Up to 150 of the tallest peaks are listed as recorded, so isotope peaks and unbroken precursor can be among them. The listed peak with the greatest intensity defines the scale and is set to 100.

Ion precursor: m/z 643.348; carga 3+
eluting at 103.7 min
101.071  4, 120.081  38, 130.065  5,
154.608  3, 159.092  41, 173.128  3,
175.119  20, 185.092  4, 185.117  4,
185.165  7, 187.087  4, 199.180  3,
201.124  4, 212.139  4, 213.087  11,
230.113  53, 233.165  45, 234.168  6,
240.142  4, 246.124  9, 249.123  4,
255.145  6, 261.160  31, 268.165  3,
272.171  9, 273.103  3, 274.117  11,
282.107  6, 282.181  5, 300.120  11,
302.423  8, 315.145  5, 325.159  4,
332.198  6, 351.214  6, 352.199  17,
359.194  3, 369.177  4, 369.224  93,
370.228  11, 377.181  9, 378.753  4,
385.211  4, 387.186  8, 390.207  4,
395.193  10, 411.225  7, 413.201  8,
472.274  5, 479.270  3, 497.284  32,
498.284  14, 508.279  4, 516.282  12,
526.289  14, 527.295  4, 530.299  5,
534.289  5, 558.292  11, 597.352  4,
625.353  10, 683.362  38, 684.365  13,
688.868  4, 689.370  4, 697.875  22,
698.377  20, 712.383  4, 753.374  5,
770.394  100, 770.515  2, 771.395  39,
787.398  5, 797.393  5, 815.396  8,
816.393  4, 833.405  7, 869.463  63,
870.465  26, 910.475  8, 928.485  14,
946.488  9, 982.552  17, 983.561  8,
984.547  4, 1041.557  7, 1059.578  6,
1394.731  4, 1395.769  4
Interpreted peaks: 175.12 y(1) +R; 272.17 y(2) +P; 369.22 y(3) +P; 185.12 y(3)++; 497.28 y(4) +Q; 683.36 y(5) +W; 770.39 y(6) +S; 869.46 y(7) +V; 982.55 y(8) +L; 1394.73 y(12); 697.88 y(12)++; 261.16 b(2) +FL; 332.20 b(3) +A; 534.29 b(5) +TT; 833.41 b(8) +PN[Deamidated]S; 946.49 b(9) +L; 1059.58 b(10) +L; 255.15 y(2)-NH3; 351.21 y(3)-H2O; 352.20 y(3)-NH3; 479.27 y(4)-H2O; 753.37 y(6)-NH3; 688.87 y(12)-H2O++; 516.28 b(5)-H2O; 815.40 b(8)-H2O; 928.49 b(9)-H2O; 1041.56 b(10)-H2O; 233.17 a(2); 173.13 internal SL-CO; 185.09 internal PN[Deamidated]-CO; 201.12 internal SL; 213.09 internal PN[Deamidated]; 246.12 internal SW-CO; 274.12 internal SW; 282.11 internal PN[Deamidated]S-H2O; 300.12 internal PN[Deamidated]S; 315.15 internal WQ; 413.20 internal PN[Deamidated]SL; 526.29 internal PN[Deamidated]SLL; 625.35 internal PN[Deamidated]SLLV; 101.07 Imm-Q; 120.08 Imm-F; 159.09 Imm-W; 234.17 a(2) 13C; 370.23 y(3) 13C; 498.28 y(4) 13C; 527.30 internal PN[Deamidated]SLL 13C; 684.37 y(5) 13C; 689.37 y(12)-H2O++ 13C; 698.38 y(12)++ 13C; 771.40 y(6) 13C; 816.39 b(8)-H2O 13C; 870.47 y(7) 13C; 983.56 y(8) 13C
Suggested sequence: FLATTPN[Deamidated]SLLVSWQPPR
Estimated probability: 95%
Protein: Fibronectin (FN1, P02751)
Measured neutral mass: 1927.022 Da
Order not shown by the fragments: F1-L2, P6-S8

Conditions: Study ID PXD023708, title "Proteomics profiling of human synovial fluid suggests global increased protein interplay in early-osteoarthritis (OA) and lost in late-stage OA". The sample was taken from Homo sapiens. Protein cleavage by trypsin. Acquired on Q Exactive HF-X with HCD.